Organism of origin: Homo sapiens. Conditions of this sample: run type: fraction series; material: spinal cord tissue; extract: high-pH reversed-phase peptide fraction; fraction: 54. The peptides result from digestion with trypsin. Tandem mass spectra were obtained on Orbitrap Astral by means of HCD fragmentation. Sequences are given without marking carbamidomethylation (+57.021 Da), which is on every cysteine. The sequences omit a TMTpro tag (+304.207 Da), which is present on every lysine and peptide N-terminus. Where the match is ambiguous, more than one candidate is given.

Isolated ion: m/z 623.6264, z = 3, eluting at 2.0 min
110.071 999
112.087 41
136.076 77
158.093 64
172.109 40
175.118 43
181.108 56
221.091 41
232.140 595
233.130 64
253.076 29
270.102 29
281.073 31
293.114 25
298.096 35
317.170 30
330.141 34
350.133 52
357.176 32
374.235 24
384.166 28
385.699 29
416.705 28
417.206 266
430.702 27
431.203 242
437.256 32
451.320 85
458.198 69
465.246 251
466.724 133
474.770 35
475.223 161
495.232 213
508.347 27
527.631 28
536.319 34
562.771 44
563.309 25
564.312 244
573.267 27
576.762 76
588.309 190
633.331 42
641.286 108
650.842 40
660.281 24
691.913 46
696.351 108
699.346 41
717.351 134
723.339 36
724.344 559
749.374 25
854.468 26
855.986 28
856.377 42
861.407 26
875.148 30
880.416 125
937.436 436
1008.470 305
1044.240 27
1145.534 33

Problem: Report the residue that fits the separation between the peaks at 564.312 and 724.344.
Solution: Gap of 160.032 observed, consistent with residue mass 160.031 for cysteine (C) with carbamidomethylation.

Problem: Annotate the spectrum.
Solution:
- 175.118: y1
- 232.140: y2
- 475.223: y5
- 588.309: y6
- 717.351: y7
- 880.416: y8
- 937.436: y9
- 1008.470: y10
- 1145.534: y11
- 573.267: y11 2+
- 465.246: b1
- 564.312: b2
- 724.344: b3
- 861.407: b4
- 431.203: b4 2+
- 466.724: b5 2+
- 495.232: b6 2+
- 576.762: b7 2+
- 641.286: b8 2+
- 158.093: y1-NH3
- 330.141: y3-NH3
- 458.198: y5-NH3
- 699.346: y7-H2O
- 437.256: a1
- 536.319: a2
- 696.351: a3
- 221.091: int. GY
- 270.102: int. CH-CO
- 293.114: int. YE
- 298.096: int. CH
- 350.133: int. GYE
- 357.176: int. LGAD
- 110.071: Imm-H
- 112.087: Imm-R-NH3
- 136.076: Imm-Y

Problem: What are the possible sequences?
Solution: CVCHAGYELGADGR - 99%